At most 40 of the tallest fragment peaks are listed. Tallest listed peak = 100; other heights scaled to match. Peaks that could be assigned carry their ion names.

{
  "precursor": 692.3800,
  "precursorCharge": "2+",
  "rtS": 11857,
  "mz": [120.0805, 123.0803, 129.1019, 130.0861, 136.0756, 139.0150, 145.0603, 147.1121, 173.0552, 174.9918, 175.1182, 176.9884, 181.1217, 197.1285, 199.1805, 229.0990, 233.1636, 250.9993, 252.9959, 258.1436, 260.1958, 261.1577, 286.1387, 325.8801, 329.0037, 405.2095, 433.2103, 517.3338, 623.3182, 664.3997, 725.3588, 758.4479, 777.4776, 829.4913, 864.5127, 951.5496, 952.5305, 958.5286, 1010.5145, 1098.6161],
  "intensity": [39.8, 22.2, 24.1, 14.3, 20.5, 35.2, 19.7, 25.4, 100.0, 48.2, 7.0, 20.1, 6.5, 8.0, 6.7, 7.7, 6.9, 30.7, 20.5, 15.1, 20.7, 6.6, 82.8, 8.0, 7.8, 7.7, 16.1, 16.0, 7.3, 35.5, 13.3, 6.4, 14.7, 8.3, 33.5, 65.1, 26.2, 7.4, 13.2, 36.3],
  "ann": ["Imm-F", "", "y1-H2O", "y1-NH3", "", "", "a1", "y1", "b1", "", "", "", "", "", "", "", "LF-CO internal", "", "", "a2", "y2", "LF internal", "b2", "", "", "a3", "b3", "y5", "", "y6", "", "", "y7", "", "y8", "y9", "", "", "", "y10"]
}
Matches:
  [Carbamyl]-Q[Deamidated]LFSSLFSGILK (0.99)
Monoisotopic mass: 1382.7446 Da
Organism: Homo sapiens
Order not fixed by the main ion series: S8-I10

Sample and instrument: organism=Homo sapiens. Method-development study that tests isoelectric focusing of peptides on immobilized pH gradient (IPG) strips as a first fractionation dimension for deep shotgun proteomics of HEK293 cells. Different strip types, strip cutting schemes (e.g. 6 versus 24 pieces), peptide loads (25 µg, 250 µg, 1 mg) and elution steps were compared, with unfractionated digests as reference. Sample conditions: run type: fraction series; strain: HEK293; material: cells; dose: 1 mg peptide; fraction: 04. The digest was prepared with trypsin. Ions fragmented via HCD.